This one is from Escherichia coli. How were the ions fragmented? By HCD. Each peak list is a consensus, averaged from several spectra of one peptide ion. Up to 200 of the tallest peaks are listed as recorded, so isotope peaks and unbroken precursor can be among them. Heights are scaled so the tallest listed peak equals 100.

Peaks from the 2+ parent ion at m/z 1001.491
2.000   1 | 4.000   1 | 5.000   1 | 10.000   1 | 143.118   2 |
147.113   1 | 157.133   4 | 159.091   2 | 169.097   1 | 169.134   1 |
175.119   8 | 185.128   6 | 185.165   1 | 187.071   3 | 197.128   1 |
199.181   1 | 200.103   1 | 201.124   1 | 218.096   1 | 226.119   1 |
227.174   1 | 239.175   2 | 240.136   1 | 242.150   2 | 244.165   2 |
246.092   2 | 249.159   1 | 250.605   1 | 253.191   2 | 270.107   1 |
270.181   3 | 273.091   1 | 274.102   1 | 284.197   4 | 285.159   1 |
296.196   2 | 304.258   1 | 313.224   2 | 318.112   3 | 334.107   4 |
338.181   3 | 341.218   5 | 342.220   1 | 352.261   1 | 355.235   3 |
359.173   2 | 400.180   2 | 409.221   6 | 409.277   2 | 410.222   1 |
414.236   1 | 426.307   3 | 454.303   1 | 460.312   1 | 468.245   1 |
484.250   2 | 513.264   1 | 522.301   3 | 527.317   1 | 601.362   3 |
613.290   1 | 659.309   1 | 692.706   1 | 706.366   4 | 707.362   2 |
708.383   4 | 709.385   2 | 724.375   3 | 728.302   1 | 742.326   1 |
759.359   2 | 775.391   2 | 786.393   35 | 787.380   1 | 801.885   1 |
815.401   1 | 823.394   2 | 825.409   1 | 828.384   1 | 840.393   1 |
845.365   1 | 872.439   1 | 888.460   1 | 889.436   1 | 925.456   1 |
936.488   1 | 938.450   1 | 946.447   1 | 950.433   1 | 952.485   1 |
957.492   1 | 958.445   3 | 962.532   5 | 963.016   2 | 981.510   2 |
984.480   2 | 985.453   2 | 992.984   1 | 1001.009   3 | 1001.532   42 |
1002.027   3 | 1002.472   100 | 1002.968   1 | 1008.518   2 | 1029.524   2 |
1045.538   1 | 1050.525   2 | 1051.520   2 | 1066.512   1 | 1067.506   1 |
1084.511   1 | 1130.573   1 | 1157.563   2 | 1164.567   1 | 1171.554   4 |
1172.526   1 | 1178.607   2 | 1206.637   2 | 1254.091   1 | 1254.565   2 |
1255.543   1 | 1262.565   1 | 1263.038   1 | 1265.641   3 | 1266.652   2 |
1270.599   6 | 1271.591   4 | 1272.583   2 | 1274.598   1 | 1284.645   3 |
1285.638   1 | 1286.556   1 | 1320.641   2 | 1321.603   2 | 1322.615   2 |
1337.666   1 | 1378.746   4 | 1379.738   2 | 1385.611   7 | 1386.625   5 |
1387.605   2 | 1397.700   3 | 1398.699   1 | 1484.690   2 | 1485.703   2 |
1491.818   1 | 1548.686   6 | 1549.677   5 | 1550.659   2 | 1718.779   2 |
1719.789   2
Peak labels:
  175.119 y1
  338.181 y2
  409.221 y3
  522.301 y4
  708.383 y5
  823.394 y6
  936.488 y7
  1050.525 y8
  1270.599 y10
  1385.611 y11
  1548.686 y12
  1718.779 y14
  185.128 b2
  284.197 b3
  341.218 b4
  454.303 b5
  1321.603 y11-CH4SO
  1484.690 y12-CH4SO
  157.133 a2
  313.224 a4
  426.307 a5
  992.984 parent-NH3 2+
  270.181 int. VGL
  159.091 Imm-W
  342.220 b4 13C
  410.222 y3 13C
  709.385 y5 13C
  1051.520 y8 13C
  1271.591 y10 13C
  1272.583 y10 13C2
  1322.615 y11-CH4SO 13C
  1386.625 y11 13C
  1485.703 y12-CH4SO 13C
  1549.677 y12 13C
  1550.659 y12 13C2
  1719.789 y14 13C
Rank 1: LAVGLYDG[Oxidation]M[Oxidation]NLDWLAYR (99%)
Modified residues: oxidation on G8 and oxidation on M9; Chemical formula: C91H136N22O27S; Theoretical neutral mass: 2000.9666 Da; Bond coverage: 14 of 16; Species: Escherichia coli; Residues the ladder does not order: L1-A2, G8-M9